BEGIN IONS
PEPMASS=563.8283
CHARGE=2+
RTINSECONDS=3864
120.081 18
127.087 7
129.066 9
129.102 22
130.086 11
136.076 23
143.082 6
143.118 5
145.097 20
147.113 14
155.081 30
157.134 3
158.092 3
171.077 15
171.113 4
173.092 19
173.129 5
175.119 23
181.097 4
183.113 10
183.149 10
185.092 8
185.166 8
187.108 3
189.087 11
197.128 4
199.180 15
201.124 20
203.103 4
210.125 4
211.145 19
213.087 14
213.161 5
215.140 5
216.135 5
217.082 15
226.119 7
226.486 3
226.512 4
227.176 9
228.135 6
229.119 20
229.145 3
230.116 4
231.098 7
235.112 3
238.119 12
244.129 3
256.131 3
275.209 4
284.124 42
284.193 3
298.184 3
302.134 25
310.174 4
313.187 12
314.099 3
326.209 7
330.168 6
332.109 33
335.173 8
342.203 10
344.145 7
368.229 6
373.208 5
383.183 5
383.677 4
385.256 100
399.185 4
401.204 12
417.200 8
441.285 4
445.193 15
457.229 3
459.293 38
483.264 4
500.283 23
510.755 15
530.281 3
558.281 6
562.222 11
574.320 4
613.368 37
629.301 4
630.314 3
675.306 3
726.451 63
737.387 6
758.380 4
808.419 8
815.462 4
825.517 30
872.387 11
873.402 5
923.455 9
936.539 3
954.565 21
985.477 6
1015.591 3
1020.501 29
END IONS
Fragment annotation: 175.119 = y1 +R, 385.256 = y3 +PI, 500.283 = y4 +D, 613.368 = y5 +L, 726.451 = y6 +L, 825.517 = y7 +V, 954.565 = y8 +E, 173.092 = b2 +AT, 302.134 = b3 +E, 401.204 = b4 +V, 158.092 = y1-NH3, 368.229 = y3-NH3, 298.184 = y5-H2O++, 155.081 = b2-H2O, 284.124 = b3-H2O, 145.097 = a2, 373.208 = a4, 330.168 = internal-TEV, 342.203 = internal-EVL
Assignment: ATEVLLDPIR, probability 99%
Mods: none
Formula: C50H87N13O16
Calculated mass: 1125.6394 Da
Error: +2.4 ppm
Bonds covered: 7 of 9
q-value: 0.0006

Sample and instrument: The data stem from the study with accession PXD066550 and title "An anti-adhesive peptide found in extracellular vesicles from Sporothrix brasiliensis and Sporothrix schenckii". The analysed material came from Sporothrix sp. Digestion: trypsin. Fragmentation was carried out by HCD, with Orbitrap Exploris 480 as the instrument.